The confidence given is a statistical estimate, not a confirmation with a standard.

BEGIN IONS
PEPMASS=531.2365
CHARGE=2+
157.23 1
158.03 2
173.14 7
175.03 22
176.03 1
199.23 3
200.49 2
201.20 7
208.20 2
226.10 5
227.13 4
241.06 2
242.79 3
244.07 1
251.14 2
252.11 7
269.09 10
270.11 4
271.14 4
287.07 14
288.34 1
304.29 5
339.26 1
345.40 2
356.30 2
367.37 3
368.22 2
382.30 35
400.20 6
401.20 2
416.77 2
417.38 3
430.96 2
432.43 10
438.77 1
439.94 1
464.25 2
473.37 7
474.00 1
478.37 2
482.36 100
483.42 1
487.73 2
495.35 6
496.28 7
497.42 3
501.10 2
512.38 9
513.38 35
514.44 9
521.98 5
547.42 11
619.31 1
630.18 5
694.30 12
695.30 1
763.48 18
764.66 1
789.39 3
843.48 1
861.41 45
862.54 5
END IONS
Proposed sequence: SLS(ph)FDSGLR
Confidence: 99%
Other candidates: none close
Precursor mass error: -0.6 ppm; Intensity explained: 60%; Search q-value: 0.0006; Observed mass: 1060.458 Da; Stretches of unproven order: S1-L2, S6-L8
Ions assigned: a2 173.14; y1 175.03; b2 201.20; y7-H3PO4++ 382.30; b4-H3PO4 417.38; y4 432.43; prec-H3PO4++ 482.36; y5 547.42; b6-H3PO4 619.31; b5 630.18; y6 694.30; y6 13C 695.30; y7-H3PO4 763.48; y7-H3PO4 13C 764.66; b8-H3PO4 789.39; y7 861.41; y7 13C 862.54

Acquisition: Source organism: Arabidopsis thaliana. Guard cell protoplasts, TCA precipitation, urea lysis, reduction/alkylation, Lys-C/trypsin digestion, HAMMOC titania phosphopeptide enrichment, nanoLC C18 (80 min gradient), LTQ-Orbitrap DDA. Experimental condition: material: guard cell protoplasts; extract: phosphopeptide enrichment (HAMMOC titania). Cleaved with trypsin. The experiment used LTQ Orbitrap as its mass spectrometer. Low-resolution MS/MS; allow 0.5 m/z on fragment masses.